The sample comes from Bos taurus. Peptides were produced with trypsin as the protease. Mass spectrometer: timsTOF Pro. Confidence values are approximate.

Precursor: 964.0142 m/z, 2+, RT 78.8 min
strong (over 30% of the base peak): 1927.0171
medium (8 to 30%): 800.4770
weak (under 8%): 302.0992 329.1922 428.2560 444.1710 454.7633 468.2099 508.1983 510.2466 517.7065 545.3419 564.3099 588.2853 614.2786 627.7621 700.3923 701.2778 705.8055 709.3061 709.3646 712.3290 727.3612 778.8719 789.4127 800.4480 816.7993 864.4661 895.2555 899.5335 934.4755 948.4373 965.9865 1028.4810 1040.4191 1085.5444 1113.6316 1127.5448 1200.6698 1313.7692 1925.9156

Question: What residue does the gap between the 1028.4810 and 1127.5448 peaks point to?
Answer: Gap 99.0638: valine (V), residue mass 99.0684.

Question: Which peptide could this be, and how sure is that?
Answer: AQDEGLLSDVVPFKVPGR (confidence 99%)

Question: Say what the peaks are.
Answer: 1927.0171 is precursor; 800.4770 is y7; 1200.6698 is y11; 1113.6316 is y10; 727.3612 is b7; 899.5335 is y8; 1127.5448 is b11; 614.2786 is b6; 1028.4810 is b10; 864.4661 is y16++; 444.1710 is b4; 428.2560 is y4; 1313.7692 is y12; 329.1922 is y3; 709.3646 is b7-H2O; 302.0992 is int(DEG)

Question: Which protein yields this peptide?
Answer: Trifunctional enzyme subunit beta, mitochondrial (HADHB, O46629), residues 256 to 273.

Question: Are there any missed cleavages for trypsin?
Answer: 1, after K14.